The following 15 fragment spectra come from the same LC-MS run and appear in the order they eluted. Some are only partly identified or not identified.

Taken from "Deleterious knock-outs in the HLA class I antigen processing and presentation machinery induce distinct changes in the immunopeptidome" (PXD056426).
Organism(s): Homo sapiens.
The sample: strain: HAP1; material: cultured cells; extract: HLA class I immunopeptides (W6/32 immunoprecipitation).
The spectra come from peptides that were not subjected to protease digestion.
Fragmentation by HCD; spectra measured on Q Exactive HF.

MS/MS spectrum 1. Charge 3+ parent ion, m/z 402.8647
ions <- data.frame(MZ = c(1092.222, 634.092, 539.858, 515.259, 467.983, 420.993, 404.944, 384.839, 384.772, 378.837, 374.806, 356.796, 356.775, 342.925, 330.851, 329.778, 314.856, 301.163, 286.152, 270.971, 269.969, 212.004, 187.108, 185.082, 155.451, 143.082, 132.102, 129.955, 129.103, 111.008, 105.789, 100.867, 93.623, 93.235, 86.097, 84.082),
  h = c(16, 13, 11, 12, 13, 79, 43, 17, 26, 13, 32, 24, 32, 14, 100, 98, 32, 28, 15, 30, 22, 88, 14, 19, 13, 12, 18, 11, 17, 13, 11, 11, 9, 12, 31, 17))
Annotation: none made
Best match: not identified

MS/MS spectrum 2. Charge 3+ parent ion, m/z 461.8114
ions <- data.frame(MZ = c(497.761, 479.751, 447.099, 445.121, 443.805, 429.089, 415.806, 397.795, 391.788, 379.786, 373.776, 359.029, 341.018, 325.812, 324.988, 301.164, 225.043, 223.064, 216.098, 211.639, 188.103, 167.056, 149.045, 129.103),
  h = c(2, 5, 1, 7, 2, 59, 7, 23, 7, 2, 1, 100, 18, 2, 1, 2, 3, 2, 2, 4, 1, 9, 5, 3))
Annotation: none made
Best match: no reliable match

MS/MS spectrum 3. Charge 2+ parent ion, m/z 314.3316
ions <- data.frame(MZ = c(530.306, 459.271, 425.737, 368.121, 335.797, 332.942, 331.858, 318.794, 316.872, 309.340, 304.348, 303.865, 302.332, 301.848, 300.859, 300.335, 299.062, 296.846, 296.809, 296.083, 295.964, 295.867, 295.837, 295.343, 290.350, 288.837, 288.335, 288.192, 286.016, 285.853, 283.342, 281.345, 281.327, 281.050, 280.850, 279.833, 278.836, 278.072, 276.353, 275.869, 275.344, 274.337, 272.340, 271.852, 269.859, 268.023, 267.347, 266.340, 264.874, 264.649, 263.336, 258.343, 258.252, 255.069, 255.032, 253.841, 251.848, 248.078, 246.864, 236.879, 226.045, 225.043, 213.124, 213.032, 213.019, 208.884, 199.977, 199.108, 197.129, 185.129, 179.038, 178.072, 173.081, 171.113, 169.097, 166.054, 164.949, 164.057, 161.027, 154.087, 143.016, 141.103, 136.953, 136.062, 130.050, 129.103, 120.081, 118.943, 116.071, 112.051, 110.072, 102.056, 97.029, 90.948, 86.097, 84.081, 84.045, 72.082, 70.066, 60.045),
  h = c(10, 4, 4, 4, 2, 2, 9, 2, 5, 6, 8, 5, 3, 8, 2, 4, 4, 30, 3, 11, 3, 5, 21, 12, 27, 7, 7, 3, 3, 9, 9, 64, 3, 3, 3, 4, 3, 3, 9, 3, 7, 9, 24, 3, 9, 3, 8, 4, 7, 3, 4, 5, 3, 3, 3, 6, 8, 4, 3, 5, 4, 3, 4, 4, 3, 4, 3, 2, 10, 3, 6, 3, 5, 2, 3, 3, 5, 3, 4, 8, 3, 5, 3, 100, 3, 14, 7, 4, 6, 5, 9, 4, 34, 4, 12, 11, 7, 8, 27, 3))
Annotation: none made
Best match: no confident match

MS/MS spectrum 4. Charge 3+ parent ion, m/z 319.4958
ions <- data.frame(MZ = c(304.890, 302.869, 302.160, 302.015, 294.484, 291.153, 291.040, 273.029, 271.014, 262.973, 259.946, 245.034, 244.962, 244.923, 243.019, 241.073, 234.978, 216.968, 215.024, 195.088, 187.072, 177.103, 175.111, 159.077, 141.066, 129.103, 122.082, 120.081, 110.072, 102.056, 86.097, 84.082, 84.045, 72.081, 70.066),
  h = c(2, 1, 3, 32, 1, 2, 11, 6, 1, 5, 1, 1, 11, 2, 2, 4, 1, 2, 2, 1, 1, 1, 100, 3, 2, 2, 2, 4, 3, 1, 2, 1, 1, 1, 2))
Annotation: none made
Best match: no reliable match

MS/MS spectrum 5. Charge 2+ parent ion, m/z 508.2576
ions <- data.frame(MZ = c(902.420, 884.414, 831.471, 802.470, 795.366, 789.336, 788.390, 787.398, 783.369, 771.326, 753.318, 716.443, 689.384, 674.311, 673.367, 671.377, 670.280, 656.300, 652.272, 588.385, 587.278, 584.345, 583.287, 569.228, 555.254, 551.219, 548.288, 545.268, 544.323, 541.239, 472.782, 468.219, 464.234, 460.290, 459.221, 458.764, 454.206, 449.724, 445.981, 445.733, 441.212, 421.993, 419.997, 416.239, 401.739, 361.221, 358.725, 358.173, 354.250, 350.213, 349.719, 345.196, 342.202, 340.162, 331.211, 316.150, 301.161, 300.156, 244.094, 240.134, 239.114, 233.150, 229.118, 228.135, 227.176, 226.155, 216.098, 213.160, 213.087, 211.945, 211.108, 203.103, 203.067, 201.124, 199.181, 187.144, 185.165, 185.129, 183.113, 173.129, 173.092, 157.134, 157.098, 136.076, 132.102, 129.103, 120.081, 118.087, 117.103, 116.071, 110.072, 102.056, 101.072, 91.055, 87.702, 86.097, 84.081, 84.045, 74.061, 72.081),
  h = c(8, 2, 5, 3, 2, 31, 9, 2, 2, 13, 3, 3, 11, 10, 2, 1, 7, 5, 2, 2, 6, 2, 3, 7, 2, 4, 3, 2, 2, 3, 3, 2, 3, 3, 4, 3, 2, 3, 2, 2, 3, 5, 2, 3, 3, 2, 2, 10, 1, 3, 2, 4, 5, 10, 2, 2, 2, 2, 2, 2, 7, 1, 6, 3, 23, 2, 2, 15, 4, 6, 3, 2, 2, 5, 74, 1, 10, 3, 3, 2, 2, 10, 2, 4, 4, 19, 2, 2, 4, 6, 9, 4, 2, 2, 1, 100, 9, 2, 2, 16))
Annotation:
  86.10 imm(L/I)
  199.18 a2+
  789.34 y8+
  227.18 b2+
  771.33 y8-H2O+
  674.31 y7+
  358.17 y3+
  340.16 y3-H2O+
  110.07 imm(H)
  902.42 y9+
  239.11 internal TH
  229.12 internal LD
  587.28 y6+
  201.12 internal LD-CO
  342.20 b3+
  656.30 y7-H2O+
  459.22 y4+
  102.06 y1-H2O+
  441.21 y4-H2O+
  884.41 y9-H2O+
  173.09 internal AT
  216.10 internal SGA
  203.07 internal DS
  203.10 y2-H2O+
  74.06 imm(T)
  316.15 internal LDS
Best match: ILDSGATHTT (prob. 98%)
Modifications: none; Monoisotopic mass: 1014.4982 Da; Explained intensity: 55%; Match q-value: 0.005
Probable second peptide in the scan: ALDQKVRSV/2 at m/z 508.30, with y1+ 118.09, b2+ 185.13, b3+ 300.16, y3+ 361.22, y4+ 460.29, y5+ 588.39, y6+ 716.44, y7+ 831.47

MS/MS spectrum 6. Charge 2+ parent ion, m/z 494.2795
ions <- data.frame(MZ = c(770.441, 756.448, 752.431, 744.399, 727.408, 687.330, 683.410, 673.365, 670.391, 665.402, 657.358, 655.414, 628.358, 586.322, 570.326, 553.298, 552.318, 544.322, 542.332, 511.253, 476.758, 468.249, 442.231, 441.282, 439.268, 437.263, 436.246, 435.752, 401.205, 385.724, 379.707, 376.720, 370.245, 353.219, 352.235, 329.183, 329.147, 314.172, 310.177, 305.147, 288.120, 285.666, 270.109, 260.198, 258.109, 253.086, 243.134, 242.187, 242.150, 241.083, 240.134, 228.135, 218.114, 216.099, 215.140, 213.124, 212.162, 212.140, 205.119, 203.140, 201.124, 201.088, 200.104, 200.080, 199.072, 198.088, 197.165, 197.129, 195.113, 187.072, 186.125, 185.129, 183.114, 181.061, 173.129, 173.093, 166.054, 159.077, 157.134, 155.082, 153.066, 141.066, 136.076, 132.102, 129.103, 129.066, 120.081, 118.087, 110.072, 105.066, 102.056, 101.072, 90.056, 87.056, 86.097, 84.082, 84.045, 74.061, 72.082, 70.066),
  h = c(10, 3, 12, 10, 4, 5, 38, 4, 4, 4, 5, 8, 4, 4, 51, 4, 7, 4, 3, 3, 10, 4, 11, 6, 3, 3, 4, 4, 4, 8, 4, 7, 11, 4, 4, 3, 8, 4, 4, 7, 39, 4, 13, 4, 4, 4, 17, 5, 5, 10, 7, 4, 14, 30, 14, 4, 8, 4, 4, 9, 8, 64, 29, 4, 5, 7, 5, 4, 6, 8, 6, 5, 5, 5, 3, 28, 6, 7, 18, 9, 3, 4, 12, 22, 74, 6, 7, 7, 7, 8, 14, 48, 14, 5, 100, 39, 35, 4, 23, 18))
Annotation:
  86.10 imm(L/I)
  201.09 y2-NH3+
  570.33 b5+
  101.07 imm(Q)
  288.12 y3-NH3+
  84.08 imm(K-NH3)
  683.41 b6+
  84.05 imm(E-H2O)
  200.10 y2-H2O+
  90.06 y1+
  102.06 imm(E)
  218.11 y2+
  752.43 b7-H2O+
  442.23 internal LQAE
  370.25 b3+
  770.44 b7+
  329.15 internal QAE
  385.72 b7++
  655.41 a6+
  376.72 b7-H2O++
  305.15 y3+
  552.32 b5-H2O+
  441.28 b4+
  242.19 b2+
  553.30 b5-NH3+
  665.40 b6-H2O+
  212.14 b4-H2O++
  352.24 b3-H2O+
  314.17 internal AEI
  285.67 b5++
  401.21 y4-NH3+
  353.22 b3-NH3+
  542.33 a5+
  329.18 internal ISQ
Best match: KLQAEISQA (prob. 98%)
Modifications: none; Monoisotopic mass: 986.5397 Da; Explained intensity: 53%; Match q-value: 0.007

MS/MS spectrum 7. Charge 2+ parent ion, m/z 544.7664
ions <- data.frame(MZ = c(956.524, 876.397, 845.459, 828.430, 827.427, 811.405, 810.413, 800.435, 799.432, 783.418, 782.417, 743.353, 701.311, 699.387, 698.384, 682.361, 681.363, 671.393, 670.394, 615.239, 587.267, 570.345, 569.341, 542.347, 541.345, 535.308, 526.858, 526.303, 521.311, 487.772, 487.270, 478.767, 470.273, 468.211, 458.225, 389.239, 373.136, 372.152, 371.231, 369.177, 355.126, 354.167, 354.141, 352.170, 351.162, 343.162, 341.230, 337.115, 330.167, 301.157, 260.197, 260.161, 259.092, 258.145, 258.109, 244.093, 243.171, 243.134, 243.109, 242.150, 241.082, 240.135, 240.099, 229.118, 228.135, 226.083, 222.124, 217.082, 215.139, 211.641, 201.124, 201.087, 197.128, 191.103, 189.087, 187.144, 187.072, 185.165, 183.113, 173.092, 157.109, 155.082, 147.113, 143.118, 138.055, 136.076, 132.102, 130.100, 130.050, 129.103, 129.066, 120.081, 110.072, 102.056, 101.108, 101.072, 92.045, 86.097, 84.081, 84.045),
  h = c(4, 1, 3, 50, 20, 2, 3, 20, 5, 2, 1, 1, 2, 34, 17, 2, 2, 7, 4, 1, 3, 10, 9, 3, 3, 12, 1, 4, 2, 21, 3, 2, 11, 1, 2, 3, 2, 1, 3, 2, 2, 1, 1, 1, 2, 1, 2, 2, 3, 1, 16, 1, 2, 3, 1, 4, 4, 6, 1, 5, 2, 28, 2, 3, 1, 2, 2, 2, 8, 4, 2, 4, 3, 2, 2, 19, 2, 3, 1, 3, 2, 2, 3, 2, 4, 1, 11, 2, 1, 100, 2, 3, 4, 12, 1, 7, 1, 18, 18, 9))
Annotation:
  187.14 a2+
  86.10 imm(L/I)
  102.06 imm(E)
  132.10 y1+
  84.05 imm(E-H2O)
  215.14 b2+
  101.07 imm(Q)
  243.13 y2-NH3+
  242.15 y2-H2O+
  197.13 b2-H2O+
  587.27 b5+
  330.17 b3+
  458.23 b4+
  701.31 b6+
  260.16 y2+
Best match: TLDQENQQL (prob. 90%)
Modifications: none; Monoisotopic mass: 1087.5146 Da; Explained intensity: 17%; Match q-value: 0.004
Probable second peptide in the scan: RLAEVEEKL/2 at m/z 543.81, with y2+ 260.20, b3+ 341.23, y3+ 389.24, b4+ 470.27, b5+ 569.34, b6+ 698.38, b7+ 827.43

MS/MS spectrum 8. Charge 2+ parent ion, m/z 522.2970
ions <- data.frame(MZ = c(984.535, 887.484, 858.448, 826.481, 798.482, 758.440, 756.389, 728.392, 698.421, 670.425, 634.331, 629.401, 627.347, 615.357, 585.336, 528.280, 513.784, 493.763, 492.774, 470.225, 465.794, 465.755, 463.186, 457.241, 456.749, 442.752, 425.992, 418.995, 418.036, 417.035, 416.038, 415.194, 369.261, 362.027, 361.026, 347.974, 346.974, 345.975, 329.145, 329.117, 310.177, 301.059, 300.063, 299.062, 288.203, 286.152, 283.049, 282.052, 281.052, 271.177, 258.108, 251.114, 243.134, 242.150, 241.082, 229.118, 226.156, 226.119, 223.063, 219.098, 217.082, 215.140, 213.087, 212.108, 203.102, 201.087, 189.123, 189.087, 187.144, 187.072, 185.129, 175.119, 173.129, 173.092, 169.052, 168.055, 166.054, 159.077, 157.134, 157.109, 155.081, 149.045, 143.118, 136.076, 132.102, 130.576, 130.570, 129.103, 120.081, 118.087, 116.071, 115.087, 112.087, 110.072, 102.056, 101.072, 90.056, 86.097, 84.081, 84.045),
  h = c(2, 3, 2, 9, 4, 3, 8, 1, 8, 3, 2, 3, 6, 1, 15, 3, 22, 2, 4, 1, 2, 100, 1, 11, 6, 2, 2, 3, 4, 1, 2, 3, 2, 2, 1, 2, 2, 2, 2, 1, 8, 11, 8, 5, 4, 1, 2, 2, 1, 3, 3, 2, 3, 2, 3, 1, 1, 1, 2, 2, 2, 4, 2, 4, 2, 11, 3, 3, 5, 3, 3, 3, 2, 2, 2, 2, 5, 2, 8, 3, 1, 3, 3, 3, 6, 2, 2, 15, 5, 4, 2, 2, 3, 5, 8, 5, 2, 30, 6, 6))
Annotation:
  86.10 imm(L/I)
  513.78 parent-NH3++
  756.39 b6+
  102.06 imm(E)
  456.75 b7++
  132.10 y1+
  84.05 imm(E-H2O)
  627.35 b5+
  288.20 y2+
  271.18 y2-NH3+
  528.28 b4+
  629.40 y5+
  415.19 b3+
  887.48 y7+
  112.09 imm(R-NH3)
  758.44 y6+
  728.39 a6+
  286.15 b2+
Best match: REELVERL (prob. 95%)
Modifications: none; Monoisotopic mass: 1042.5771 Da; Explained intensity: 24%; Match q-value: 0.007

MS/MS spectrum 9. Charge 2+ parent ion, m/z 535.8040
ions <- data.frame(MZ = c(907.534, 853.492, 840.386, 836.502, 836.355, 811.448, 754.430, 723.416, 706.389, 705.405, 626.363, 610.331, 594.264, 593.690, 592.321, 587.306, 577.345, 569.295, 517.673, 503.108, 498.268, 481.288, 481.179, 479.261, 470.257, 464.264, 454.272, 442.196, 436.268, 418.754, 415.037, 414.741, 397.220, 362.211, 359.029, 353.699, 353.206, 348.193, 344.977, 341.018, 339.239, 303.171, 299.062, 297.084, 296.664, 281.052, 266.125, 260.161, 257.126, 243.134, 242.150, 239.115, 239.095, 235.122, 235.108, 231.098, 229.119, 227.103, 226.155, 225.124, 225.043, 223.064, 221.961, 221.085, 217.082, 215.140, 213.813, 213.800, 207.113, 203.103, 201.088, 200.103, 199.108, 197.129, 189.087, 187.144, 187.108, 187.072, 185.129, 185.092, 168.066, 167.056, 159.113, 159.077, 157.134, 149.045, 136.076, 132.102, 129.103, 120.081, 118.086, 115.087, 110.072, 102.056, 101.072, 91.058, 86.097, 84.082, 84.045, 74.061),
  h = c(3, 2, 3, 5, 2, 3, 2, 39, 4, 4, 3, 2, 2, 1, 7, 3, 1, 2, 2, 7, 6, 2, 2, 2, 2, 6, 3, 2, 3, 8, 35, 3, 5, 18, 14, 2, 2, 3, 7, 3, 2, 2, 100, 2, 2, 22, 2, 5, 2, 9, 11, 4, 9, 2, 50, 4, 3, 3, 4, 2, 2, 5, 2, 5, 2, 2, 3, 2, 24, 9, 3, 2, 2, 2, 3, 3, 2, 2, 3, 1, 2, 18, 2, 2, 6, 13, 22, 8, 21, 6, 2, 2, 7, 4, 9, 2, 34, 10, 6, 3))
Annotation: none made
Best match: unidentified

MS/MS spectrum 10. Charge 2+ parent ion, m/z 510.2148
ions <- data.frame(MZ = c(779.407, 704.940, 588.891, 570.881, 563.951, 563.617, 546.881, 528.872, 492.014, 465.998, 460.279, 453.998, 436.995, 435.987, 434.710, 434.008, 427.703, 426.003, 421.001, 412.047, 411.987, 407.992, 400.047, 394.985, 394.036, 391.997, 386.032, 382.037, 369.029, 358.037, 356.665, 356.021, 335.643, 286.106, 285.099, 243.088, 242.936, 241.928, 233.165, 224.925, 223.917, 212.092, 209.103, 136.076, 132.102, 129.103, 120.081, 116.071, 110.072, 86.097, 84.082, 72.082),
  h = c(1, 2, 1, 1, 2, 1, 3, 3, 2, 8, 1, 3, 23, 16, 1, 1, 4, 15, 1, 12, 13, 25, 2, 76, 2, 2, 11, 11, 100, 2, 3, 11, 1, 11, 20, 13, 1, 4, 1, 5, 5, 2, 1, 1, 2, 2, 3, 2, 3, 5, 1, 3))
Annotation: none made
Best match: no confident match

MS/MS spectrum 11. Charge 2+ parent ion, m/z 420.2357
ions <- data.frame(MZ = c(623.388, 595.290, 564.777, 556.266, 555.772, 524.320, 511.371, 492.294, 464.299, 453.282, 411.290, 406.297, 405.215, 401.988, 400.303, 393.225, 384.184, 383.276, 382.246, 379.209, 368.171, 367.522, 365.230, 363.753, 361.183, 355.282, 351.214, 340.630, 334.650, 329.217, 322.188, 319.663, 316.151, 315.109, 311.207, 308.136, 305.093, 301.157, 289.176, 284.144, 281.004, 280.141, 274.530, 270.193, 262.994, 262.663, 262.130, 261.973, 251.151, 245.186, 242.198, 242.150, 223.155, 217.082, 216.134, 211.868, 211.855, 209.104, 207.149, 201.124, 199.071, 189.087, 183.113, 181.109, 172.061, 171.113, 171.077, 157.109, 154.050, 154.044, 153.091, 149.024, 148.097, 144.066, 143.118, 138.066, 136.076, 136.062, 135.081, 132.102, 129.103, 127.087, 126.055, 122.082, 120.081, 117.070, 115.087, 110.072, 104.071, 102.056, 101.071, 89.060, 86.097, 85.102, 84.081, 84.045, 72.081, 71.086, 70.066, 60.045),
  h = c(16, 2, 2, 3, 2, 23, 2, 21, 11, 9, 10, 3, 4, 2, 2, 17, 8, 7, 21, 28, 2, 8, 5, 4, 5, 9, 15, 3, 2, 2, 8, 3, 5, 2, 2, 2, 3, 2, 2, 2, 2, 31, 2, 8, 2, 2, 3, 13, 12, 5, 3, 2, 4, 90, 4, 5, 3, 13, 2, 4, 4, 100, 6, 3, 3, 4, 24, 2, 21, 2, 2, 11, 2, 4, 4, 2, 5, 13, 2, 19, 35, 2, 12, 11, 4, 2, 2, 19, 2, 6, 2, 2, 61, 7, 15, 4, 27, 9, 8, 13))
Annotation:
  189.09 a2+
  217.08 b2+
  86.10 imm(L/I)
  280.14 internal AAH
  379.21 internal VAAH
  72.08 imm(V)
  524.32 y5+
  382.25 y3+
  132.10 y1+
  110.07 imm(H)
  393.23 internal AAHL
  623.39 y6+
  209.10 internal AH
  60.05 a1+
  251.15 internal HL
  453.28 y4+
  322.19 internal AHL
  102.06 imm(E)
  245.19 y2+
  316.15 b3+
  143.12 internal VA-CO
  171.11 internal VA
  84.05 imm(E-H2O)
  199.07 b2-H2O+
  223.16 internal HL-CO
  181.11 internal AH-CO
  262.66 y5++
  595.29 b6+
  242.15 internal VAA
Best match: SEVAAHLL (prob. 95%)
Modifications: none; Monoisotopic mass: 838.4549 Da; Explained intensity: 58%; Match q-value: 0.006

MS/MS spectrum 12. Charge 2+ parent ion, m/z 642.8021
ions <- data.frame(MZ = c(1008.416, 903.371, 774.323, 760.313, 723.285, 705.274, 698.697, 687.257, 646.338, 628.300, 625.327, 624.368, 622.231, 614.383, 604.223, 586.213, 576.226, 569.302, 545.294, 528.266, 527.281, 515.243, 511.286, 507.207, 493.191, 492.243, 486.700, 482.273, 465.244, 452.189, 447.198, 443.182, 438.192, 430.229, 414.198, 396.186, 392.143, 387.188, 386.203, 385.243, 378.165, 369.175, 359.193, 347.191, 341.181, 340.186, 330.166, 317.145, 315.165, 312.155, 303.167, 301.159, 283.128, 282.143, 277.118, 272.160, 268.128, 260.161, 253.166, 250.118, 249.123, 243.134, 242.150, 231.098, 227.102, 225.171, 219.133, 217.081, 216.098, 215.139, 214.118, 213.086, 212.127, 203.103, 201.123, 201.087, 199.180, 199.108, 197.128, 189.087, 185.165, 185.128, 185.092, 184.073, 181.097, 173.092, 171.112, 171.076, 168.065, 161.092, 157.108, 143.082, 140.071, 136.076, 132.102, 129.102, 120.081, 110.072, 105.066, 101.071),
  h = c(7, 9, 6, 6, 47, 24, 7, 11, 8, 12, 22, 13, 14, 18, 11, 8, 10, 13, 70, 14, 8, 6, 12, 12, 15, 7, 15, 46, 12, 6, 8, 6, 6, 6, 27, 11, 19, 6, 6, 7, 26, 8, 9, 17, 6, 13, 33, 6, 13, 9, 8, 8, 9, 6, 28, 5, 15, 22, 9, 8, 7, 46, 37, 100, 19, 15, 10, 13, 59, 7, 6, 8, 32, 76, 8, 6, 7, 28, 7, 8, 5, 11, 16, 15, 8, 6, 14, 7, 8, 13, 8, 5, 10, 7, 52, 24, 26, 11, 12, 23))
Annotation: none made
Best match: unknown

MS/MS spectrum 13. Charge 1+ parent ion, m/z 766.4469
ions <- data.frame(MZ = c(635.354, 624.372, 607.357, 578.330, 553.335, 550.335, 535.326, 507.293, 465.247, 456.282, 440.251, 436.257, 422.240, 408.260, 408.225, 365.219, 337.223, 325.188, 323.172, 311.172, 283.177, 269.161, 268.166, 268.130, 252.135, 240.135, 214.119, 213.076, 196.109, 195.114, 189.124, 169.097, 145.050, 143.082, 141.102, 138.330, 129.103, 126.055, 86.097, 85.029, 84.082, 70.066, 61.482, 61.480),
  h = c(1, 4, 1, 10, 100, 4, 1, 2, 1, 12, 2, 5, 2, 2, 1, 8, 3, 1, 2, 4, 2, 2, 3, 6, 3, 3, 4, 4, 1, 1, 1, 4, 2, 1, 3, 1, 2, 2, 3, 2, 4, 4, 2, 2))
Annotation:
  553.34 y6+
  456.28 y5+
  578.33 b7+
  365.22 internal PPGL
  436.26 internal PPGLA
  550.34 a7+
  70.07 imm(P)
  311.17 b4+
  214.12 b3+
  252.14 internal GPP
  86.10 imm(L/I)
  268.17 internal PGL
  129.10 a2+
  283.18 a4+
  408.23 b5+
  465.25 b6+
  189.12 y2+
  195.11 internal PP
Best match: VGGPPGLAV (prob. 90%)
Modifications: none; Monoisotopic mass: 765.4385 Da; Explained intensity: 74%; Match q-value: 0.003

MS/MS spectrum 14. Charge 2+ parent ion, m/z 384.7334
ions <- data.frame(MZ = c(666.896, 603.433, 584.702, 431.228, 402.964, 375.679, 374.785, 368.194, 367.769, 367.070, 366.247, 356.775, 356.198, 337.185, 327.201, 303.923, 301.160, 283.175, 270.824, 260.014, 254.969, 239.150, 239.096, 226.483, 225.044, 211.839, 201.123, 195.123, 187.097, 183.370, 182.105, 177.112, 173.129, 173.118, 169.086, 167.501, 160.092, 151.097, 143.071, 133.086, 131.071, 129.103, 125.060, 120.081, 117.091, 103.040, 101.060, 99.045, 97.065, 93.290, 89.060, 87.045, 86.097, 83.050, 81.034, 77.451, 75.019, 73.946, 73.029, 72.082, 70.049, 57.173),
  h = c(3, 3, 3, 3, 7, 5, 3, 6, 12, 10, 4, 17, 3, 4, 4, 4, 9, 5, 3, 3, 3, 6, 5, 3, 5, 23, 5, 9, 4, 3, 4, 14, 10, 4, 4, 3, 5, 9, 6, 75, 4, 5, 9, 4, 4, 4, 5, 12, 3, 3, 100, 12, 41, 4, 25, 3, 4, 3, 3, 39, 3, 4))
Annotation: none made
Best match: none found

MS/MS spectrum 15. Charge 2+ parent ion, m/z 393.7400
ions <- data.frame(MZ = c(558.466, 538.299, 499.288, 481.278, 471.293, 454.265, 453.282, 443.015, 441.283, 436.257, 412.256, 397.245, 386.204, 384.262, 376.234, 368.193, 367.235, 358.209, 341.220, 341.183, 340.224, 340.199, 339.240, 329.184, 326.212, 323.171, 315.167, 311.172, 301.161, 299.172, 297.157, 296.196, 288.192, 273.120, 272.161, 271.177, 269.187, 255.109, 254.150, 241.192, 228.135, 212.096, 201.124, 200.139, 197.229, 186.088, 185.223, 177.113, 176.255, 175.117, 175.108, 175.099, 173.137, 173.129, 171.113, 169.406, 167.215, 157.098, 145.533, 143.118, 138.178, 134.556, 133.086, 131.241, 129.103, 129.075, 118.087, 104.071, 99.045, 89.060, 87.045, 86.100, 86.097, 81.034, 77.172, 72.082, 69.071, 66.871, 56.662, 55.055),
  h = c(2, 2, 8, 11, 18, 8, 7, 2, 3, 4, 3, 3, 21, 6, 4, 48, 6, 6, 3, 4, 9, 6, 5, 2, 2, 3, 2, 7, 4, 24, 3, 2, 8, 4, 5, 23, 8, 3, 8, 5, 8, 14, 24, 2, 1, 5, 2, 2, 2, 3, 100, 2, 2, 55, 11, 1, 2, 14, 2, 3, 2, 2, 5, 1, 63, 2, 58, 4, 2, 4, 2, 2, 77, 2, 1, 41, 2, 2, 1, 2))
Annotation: none made
Best match: unknown